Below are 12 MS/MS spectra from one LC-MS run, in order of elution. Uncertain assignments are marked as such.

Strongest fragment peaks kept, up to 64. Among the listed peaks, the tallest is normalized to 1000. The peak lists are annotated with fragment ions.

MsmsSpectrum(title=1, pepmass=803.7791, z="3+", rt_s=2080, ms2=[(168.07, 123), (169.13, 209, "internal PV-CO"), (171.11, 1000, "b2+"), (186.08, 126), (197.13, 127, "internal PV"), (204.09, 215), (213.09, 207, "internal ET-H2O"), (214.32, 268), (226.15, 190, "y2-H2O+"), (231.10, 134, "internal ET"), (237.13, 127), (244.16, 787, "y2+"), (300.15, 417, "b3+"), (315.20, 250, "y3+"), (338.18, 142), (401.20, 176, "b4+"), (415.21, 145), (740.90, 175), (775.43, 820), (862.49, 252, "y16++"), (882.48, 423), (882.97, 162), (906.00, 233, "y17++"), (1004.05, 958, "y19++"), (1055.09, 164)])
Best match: GLETPVSPGEKRPVTVDTTKAPK picked at isotope +2 - high
Modified residues: none
Matched intensity: 63%
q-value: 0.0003
Protein's organism: Dreissena polymorpha
Stretches of unproven order: G1-L2, P5-V6, P8-K20, P22-K23

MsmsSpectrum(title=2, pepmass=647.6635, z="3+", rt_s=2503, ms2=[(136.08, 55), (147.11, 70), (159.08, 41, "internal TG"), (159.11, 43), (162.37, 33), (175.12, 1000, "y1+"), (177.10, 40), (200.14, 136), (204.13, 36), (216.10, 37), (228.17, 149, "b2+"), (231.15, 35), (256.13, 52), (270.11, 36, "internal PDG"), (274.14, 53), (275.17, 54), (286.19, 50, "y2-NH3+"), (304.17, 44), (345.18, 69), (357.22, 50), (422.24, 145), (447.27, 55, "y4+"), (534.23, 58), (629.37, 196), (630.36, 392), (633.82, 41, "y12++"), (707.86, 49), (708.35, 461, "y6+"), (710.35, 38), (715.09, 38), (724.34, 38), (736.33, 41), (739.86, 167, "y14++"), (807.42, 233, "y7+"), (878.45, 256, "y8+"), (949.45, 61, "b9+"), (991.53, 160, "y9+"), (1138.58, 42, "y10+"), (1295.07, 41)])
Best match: VKFSPDGAM[Oxidation]LAVC[Carbamidomethyl]TGSKR picked at isotope +1 - very high
Modified residues: oxidation on M9 and carbamidomethylation on C13
Matched intensity: 60%
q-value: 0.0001
Protein's organism: Dreissena polymorpha
Stretches of unproven order: V1-K2, F3-S4, P5-D6, G7-A8, C13-T14, G15-K17

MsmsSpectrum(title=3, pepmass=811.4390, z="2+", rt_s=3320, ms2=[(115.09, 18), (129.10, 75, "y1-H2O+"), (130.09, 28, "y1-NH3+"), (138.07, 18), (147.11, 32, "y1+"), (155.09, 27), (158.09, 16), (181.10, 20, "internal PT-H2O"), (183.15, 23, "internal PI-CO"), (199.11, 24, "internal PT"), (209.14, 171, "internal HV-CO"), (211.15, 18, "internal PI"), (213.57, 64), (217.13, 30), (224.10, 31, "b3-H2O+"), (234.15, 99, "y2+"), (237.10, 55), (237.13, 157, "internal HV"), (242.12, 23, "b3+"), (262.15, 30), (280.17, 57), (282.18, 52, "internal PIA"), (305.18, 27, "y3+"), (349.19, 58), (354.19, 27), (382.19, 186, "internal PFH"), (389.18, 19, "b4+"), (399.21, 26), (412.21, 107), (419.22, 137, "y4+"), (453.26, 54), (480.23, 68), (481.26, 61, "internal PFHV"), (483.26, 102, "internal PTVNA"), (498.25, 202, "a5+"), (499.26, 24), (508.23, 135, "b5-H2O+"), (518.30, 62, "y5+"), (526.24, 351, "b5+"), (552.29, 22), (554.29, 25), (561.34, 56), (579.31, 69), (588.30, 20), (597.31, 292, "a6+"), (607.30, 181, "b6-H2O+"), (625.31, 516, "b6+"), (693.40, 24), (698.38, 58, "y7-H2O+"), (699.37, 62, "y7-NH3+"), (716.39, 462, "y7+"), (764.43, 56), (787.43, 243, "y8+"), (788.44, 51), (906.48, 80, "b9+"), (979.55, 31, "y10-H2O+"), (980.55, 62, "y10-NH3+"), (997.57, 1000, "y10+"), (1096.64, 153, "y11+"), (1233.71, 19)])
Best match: GSPFHVPIAPTVNASK - moderate

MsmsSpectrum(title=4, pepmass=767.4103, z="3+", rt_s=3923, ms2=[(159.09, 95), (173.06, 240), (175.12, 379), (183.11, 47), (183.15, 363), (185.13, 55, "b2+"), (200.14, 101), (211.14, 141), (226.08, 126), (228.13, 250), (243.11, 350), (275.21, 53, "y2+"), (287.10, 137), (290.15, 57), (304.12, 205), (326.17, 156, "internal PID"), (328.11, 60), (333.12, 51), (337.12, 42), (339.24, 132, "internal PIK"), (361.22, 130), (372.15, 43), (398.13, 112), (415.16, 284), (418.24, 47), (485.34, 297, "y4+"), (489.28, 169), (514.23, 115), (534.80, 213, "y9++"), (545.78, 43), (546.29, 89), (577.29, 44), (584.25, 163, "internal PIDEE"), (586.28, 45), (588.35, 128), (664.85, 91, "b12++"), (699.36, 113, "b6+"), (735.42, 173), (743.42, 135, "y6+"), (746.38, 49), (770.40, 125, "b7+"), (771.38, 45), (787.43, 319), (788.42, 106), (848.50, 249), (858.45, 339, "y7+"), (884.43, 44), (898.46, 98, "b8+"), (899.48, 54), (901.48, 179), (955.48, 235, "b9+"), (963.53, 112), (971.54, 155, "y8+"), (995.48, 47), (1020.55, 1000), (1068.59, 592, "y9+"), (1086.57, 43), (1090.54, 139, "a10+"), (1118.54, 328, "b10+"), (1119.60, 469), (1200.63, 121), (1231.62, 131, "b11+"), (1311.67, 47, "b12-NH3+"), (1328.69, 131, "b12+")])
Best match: LAMFVHAQGYIPIDEEPIKK picked at isotope +1 - very high
Modified residues: none
Matched intensity: 35%
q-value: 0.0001
Protein's organism: Dreissena polymorpha
Stretches of unproven order: L1-A2, M3-H6, P17-I18

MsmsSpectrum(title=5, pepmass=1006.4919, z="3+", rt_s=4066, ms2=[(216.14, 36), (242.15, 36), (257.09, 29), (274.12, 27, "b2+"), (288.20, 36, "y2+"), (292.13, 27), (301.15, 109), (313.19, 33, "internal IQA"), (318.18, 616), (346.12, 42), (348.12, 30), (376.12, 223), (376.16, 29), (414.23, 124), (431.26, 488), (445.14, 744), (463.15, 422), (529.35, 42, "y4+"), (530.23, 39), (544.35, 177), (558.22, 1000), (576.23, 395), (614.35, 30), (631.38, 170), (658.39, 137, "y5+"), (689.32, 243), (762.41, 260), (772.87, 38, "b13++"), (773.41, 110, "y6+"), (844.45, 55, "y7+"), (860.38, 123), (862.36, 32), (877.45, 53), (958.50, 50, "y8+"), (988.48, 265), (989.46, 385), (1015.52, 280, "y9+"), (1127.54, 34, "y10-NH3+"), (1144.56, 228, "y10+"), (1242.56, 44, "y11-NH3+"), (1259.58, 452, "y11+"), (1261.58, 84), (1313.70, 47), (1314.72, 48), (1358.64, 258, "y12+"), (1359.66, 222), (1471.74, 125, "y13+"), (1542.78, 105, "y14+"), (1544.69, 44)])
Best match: WSKNETDNKEIQALVDEGNADELQLR picked at isotope +2 - low; alternatively WSKN[Deamidated]ETDNKEIQALVDEGNADELQLR picked at isotope +1 - very low; alternatively WSKNETDN[Deamidated]KEIQALVDEGNADELQLR picked at isotope +1 - very low

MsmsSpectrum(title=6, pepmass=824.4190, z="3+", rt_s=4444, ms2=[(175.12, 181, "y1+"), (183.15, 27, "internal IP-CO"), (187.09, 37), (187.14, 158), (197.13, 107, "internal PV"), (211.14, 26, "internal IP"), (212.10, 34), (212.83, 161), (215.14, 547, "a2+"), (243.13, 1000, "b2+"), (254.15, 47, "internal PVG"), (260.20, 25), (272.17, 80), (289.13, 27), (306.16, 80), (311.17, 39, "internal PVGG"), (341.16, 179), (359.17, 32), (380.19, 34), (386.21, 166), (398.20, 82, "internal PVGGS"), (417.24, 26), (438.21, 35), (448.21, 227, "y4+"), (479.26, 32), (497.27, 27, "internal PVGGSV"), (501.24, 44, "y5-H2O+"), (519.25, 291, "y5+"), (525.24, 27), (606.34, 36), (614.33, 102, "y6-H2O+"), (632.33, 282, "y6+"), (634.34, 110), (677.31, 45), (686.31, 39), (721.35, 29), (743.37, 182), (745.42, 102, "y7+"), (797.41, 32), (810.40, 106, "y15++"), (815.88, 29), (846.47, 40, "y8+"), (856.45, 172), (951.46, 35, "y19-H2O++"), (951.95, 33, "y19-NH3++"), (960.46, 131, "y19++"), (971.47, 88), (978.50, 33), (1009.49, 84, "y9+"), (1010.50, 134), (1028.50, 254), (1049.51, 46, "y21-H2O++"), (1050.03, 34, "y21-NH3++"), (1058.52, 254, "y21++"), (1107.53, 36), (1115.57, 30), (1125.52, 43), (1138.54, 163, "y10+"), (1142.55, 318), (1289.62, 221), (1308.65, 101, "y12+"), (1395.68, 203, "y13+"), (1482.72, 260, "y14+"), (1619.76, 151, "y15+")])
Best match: LEIPVGGSVHSSGIEM[Dioxidation]TLLAGSER - high
Modified residues: dioxidation on M16
Matched intensity: 62%
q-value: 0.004
Protein's organism: Dreissena polymorpha
Stretches of unproven order: L1-E2, P4-V5, G6-V9, G13-I14, G21-E23

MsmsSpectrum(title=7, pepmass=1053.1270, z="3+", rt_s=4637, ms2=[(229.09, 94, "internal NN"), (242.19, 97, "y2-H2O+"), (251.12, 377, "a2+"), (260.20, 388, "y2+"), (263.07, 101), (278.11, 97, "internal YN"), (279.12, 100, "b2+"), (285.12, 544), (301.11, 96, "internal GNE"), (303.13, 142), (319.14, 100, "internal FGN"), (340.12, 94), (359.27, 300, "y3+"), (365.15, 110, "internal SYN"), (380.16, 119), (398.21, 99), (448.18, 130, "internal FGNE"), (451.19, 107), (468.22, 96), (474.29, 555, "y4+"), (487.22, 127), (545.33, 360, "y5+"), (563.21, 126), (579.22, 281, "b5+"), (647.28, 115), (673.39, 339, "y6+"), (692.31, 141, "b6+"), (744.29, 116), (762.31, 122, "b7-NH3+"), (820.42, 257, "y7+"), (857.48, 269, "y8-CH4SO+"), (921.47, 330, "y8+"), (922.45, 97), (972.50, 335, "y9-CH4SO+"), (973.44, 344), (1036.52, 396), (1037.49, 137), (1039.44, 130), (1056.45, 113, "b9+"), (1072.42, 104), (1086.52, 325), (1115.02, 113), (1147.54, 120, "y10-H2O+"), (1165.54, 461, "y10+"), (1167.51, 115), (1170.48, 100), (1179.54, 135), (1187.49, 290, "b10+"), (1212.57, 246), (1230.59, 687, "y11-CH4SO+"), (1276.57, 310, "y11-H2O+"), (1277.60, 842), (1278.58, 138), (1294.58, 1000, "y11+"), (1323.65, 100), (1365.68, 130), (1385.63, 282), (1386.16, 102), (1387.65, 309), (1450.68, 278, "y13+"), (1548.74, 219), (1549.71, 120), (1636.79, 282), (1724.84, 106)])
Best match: MFGNELSYNMYGANNGVEEDTM[Oxidation]QADVLK picked at isotope +1 - high; alternatively MFGNELSYNMYGANN[Deamidated]GVEEDTM[Oxidation]QADVLK - very low
Modified residues: oxidation on M22
Matched intensity: 55%
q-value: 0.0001
Protein's organism: Dreissena polymorpha
Stretches of unproven order: M1-F2, G3-E5, S7-N9, Y11-N15, G16-V17, E19-D20, L27-K28

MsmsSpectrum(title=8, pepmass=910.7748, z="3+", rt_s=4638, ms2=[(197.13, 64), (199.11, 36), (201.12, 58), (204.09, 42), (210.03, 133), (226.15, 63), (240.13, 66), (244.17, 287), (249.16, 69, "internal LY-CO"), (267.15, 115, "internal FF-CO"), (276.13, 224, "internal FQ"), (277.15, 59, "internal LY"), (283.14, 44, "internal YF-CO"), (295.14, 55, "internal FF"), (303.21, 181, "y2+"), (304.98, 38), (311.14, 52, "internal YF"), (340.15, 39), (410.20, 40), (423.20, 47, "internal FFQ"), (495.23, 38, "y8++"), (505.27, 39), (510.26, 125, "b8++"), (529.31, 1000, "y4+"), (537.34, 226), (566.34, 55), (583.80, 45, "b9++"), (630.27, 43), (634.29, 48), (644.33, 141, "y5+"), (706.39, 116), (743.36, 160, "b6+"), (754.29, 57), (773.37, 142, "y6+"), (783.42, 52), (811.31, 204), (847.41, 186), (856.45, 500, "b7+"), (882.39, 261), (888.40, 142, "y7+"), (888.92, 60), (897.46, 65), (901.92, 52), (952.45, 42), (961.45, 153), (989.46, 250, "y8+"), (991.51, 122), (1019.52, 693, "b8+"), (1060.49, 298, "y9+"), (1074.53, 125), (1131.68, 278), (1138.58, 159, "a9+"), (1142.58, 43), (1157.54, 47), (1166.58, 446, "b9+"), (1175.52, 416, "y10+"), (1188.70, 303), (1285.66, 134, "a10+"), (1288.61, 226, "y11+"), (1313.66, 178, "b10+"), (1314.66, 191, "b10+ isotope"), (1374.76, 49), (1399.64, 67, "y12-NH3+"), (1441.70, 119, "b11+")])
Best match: NTREELLYFFQLDATDEDPQ[Deamidated]KR picked at isotope +1 - low

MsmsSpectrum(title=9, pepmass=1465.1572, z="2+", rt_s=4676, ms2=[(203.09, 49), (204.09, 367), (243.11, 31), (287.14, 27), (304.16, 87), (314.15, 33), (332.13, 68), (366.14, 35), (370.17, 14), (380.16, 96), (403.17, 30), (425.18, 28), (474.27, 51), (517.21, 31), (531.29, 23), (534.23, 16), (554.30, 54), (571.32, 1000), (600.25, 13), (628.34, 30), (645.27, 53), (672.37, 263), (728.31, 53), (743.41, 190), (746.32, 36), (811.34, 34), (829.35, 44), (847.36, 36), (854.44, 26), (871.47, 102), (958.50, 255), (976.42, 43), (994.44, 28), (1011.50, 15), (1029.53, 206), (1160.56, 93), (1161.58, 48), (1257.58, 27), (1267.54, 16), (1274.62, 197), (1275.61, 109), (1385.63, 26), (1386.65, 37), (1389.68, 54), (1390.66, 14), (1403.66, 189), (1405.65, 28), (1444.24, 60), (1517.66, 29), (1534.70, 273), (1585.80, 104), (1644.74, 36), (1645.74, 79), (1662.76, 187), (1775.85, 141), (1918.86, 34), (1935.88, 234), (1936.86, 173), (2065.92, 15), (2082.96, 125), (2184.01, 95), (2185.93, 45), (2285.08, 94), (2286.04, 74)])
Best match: no reliable match

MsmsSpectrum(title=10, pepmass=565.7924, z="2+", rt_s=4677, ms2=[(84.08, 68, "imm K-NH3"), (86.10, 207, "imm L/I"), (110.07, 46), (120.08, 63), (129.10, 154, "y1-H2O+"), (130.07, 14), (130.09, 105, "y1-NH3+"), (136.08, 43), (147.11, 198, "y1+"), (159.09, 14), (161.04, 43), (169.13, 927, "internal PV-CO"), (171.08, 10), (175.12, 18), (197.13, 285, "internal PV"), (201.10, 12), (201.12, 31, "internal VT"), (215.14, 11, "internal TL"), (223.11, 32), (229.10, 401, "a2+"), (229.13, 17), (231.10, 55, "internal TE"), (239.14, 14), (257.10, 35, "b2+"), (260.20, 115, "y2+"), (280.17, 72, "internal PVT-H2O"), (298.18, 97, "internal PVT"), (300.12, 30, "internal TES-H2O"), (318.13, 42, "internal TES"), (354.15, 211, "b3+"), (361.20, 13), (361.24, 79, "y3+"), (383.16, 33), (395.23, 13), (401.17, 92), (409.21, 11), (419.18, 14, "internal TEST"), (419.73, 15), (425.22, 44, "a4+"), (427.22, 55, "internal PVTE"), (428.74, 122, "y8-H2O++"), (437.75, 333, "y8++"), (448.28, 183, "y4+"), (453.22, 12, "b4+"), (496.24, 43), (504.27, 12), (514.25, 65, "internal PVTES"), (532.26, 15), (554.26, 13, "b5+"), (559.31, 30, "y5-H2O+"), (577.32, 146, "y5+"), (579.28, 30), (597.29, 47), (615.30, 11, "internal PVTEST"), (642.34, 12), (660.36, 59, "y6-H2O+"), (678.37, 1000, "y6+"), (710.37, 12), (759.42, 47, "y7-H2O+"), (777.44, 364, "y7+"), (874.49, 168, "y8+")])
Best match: C[Pyro-carbamidomethyl]LPVTESTLK - moderate

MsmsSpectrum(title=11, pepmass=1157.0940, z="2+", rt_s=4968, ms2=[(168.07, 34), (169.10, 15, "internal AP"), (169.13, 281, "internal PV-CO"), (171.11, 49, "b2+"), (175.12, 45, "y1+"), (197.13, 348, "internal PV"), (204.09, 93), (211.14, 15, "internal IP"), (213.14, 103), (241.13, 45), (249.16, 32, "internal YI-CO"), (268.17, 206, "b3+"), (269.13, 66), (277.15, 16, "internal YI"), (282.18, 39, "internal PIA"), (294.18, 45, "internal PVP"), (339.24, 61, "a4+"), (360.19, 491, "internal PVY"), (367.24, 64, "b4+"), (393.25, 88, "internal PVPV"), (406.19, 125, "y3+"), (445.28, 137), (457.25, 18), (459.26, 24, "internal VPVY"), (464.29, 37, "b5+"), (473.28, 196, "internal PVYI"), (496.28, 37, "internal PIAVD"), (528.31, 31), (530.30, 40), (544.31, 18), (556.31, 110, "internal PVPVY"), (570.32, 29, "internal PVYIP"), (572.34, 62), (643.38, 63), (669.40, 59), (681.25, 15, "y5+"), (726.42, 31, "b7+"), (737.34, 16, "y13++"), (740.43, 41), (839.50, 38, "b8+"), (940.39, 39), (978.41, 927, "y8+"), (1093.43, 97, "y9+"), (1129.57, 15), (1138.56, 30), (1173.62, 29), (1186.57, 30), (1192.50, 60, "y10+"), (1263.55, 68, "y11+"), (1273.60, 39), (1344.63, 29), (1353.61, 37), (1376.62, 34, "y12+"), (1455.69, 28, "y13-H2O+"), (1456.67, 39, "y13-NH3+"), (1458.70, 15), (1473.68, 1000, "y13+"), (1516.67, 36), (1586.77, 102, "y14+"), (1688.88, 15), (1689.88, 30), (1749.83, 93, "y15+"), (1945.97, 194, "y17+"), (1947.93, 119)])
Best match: VAPVPVYIPIAVDPTVC[Carbamidomethyl]DAC[Carbamidomethyl]R picked at isotope +1 - very high
Modified residues: carbamidomethylation on C17 and carbamidomethylation on C20
Matched intensity: 80%
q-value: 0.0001
Protein's organism: Dreissena polymorpha
Stretches of unproven order: V1-A2, P14-V16, C17-D18, A19-C20

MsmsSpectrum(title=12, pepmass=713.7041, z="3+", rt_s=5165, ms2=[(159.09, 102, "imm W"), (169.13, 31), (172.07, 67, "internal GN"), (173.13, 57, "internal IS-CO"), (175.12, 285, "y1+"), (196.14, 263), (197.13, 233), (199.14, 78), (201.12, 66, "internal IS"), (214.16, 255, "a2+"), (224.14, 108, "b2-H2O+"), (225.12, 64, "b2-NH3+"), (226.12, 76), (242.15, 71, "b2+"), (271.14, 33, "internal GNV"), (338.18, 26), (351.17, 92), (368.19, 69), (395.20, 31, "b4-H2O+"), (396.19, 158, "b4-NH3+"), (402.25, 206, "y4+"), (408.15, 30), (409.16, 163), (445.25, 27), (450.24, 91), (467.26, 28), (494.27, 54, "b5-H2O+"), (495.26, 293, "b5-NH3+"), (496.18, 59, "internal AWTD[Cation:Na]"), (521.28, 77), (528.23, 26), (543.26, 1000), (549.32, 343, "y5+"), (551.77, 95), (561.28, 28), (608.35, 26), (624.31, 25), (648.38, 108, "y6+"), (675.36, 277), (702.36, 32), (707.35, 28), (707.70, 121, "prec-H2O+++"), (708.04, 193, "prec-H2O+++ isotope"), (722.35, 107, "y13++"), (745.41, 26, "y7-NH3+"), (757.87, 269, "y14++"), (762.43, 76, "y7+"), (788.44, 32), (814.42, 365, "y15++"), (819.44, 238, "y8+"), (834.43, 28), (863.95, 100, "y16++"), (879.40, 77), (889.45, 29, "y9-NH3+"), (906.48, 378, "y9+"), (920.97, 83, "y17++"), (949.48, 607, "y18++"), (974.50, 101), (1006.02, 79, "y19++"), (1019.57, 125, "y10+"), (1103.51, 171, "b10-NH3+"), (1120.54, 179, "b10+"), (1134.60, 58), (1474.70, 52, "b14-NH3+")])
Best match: QLGNVIAWTDISGNVFGAVR with a sodium ion in place of a proton (+21.982 Da); the site is not settled - high

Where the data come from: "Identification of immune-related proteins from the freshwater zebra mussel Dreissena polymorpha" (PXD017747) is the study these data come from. Biological source: Dreissena polymorpha. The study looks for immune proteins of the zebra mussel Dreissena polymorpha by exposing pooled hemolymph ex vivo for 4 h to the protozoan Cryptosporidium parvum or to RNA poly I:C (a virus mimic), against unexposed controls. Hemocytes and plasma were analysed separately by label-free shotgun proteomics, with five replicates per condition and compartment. Peptides were produced with trypsin as the protease. Instrument of acquisition: Q Exactive HF.